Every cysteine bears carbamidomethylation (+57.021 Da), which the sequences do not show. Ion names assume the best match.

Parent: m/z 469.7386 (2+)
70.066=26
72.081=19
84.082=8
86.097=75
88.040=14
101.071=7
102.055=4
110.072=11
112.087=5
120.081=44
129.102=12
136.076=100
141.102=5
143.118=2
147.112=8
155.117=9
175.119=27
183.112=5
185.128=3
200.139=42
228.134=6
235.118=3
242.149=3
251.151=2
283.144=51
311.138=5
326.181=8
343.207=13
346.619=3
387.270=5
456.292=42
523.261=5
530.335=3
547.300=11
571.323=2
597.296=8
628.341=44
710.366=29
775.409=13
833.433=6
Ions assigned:
- P immonium, 70.066
- L/I immonium, 86.097
- D immonium, 88.040
- R-NH3 immonium, 112.087
- F immonium, 120.081
- Y immonium, 136.076
- y1, 175.119
- a2, 283.144
- b2, 311.138
- y3-NH3, 326.181
- y3, 343.207
- y4, 456.292
- y5, 571.323
- y6, 628.341
- y7, 775.409
Top candidate: YFGDIPAR
Certainty: very high, 99%
Next best: -
PTMs: none
Share of listed intensity explained: 68%
Backbone bonds with an ion: 6 of 7
From protein: Zinc protease (FRAAL6042, Q0RD08)
Organism: Frankia alni
Neutral mass: 937.463 Da

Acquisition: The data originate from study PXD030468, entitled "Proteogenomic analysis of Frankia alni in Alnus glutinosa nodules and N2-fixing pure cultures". The biological material was derived from Frankia alni. Experimental condition: strain: ACN14a. Protease for the digest: trypsin. Data were collected on Q Exactive HF.